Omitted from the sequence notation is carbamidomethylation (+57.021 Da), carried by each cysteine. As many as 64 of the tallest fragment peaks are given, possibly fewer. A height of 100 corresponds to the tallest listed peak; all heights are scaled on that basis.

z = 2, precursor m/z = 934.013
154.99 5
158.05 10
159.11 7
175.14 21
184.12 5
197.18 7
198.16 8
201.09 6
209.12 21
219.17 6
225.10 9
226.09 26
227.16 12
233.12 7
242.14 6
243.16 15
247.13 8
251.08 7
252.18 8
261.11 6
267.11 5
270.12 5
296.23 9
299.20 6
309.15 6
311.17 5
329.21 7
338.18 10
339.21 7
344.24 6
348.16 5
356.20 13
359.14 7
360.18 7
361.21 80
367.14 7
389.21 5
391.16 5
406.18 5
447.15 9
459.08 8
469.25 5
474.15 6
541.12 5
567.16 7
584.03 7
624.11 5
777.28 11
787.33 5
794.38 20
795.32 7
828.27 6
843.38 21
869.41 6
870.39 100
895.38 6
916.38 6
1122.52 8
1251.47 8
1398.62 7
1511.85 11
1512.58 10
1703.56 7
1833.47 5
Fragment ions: {"y1-NH3": 158.05, "y1": 175.14, "b2-H2O": 225.10, "b2-NH3": 226.09, "b2": 243.16, "b3-H2O": 338.18, "b3": 356.20, "y3-NH3": 359.14, "y4": 447.15, "b4": 469.25, "y5-NH3": 567.16, "y7-NH3": 777.28, "y7": 794.38, "y7 13C": 795.32, "y8": 895.38, "y10": 1122.52, "y11": 1251.47, "y12": 1398.62, "y13": 1511.85}
Candidate: NKILFENLTPLHANSR
Estimated confidence: 99%
Elemental formula: C83H135N25O24
Theoretical neutral mass: 1866.0112 Da
Share of listed intensity explained: 30%
Backbone bonds with an ion: 9 of 15
Protein match: Transcription termination factor Rho (rho, P0AG32)
Taxon: Escherichia coli
Measured neutral mass: 1866.011 Da
Order not fixed by the main ion series: N1-K2, N7-L8, P10-H12, A13-S15

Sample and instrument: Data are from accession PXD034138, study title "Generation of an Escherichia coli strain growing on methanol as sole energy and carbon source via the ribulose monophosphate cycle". The sample derives from Escherichia coli. The study compares the proteome of an ancestral methanol-dependent Escherichia coli strain (BW25113 ΔfrmA ΔtpiA expressing mdh, hps and phi) grown on methanol plus pyruvate with that of an evolved synthetic methylotroph grown on methanol alone. Five biological replicate cultures per strain were harvested at mid-exponential phase and analysed by label-free proteomics. Experimental condition: material: cells. Enzymatic digestion was performed using trypsin. Instrument used: Orbitrap Fusion Lumos. Fragment masses are of low resolution, good to about 0.5 m/z.